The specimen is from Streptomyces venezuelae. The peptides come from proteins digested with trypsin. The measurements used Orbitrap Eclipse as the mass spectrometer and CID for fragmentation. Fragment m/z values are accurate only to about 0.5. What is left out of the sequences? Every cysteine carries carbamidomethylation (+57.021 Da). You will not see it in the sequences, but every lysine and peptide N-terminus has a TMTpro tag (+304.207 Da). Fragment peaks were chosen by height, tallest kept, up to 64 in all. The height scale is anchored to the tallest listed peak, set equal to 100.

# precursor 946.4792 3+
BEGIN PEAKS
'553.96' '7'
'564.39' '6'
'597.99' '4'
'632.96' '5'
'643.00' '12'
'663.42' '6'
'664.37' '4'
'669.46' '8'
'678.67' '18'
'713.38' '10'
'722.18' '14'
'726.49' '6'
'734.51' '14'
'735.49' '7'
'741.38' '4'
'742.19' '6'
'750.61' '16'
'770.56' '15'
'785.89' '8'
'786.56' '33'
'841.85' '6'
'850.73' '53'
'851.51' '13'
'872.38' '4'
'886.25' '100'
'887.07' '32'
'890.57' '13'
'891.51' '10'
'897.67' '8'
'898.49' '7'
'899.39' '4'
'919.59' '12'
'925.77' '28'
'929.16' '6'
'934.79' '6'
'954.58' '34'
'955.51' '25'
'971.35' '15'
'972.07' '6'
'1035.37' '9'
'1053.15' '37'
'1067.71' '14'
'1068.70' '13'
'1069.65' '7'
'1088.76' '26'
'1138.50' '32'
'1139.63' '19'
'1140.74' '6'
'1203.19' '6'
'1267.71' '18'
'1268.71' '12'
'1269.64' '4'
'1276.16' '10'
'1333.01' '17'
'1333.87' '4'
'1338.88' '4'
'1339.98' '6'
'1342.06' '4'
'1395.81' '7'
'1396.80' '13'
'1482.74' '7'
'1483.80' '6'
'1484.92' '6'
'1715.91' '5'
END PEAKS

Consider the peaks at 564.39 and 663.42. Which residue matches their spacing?
A difference of 99.03 is observed; it matches valine (V), residue mass 99.07.

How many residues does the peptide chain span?
The peptide is 25 residues long.

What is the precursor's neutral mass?
Result 2836.416 Da; calc: (m/z − 1.00728) × 3.

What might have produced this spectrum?
AGVHTPVSACASGAEAIGYAVEM[Oxidation]IR (confident)

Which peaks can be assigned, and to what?
y4 = 564.39 | y5 +V = 663.42 | y6 +A = 734.51 | y7 +Y = 897.67 | y8 +G = 954.58 | y9 +I = 1067.71 | y10 +A = 1138.50 | y11 +E = 1267.71 | y12 +A = 1338.88 | y13 +G = 1395.81 | y14 +S = 1482.74 | y23^2+ = 1203.19 | b4 = 669.46 | b5 +T = 770.56 | b10^2+ = 643.00 | b11^2+ +A = 678.67 | b12^2+ +S = 722.18 | b13^2+ +G = 750.61 | b15^2+ +AE = 850.73 | b16^2+ +A = 886.25 | b18^2+ +IG = 971.35 | y6 isotope = 735.49 | y8 isotope = 955.51 | y10 isotope = 1139.63 | y11 isotope = 1268.71 | y14 isotope = 1483.80

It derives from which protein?
3-oxoacyl-[acyl-carrier-protein] synthase 2 (DEJ51_10225, A0A5P2DK62), residues 165 to 189 (not unique: other genes encoding it, 1).

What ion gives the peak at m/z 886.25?
That's b16^2+ at m/z 886.25, in other words the first 16 residues (AGVHTPVSACASGAEA), charge 2+.

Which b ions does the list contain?
b4, b5, b10, b11, b12, b13, b15, b16 and b18.

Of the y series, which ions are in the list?
y4, y5, y6, y7, y8, y9, y10, y11, y12, y13, y14 and y23.